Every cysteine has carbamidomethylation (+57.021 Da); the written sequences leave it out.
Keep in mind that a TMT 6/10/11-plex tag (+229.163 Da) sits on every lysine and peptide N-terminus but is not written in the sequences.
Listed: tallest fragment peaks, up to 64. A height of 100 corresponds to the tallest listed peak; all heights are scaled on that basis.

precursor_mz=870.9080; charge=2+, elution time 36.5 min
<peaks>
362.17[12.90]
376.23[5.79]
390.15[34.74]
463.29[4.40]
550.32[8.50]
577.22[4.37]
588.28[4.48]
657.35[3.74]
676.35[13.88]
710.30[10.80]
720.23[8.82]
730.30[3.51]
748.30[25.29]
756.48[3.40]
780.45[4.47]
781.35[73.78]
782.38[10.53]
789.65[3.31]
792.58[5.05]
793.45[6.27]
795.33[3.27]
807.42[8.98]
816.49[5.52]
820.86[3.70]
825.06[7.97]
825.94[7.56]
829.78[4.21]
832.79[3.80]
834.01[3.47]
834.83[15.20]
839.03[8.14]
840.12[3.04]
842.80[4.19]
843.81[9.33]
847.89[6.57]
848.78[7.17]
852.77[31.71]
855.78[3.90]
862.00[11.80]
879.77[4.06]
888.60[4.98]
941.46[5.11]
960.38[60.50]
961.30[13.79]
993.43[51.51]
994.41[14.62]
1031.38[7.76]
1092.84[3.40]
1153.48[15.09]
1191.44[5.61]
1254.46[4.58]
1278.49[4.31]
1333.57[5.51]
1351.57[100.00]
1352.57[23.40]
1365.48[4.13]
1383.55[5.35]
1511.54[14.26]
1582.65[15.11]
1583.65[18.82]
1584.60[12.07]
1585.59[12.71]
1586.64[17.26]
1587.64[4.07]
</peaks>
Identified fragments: y1 = 376.23, y2 = 463.29, y3 = 550.32, y4 = 710.30, y5 = 781.35, y7 = 993.43, y8 = 1153.48, y8^2+ = 577.22, y9 = 1254.46, y10 = 1351.57, y10^2+ = 676.35, b1 = 390.15, b3 = 588.28, b4 = 748.30, b6 = 960.38, b7 = 1031.38, b8 = 1191.44, b9 = 1278.49, b10 = 1365.48, y10-H2O = 1333.57, b4-H2O = 730.30, a1 = 362.17, a4 = 720.23, prec-H2O^2+ = 862.00, y5 M+1 = 782.38, b6 M+1 = 961.30, y7 M+1 = 994.41, y10 M+1 = 1352.57
Best match: CPTCPDACSSK (confidence 99%)
PTMs: only the fixed ones | Precursor error: -1.8 ppm | Bond coverage: 9 of 10 | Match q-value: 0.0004 | Organism: Mus musculus | Order not fixed by the main ion series: P5-D6

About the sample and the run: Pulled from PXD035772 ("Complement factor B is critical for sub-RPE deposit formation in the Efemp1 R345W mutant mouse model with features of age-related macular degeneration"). Sample: Mus musculus. Cleaved with trypsin. Precursors were fragmented using CID; instrument: Orbitrap Fusion Lumos. The fragment scans are low resolution (about ±0.5 m/z).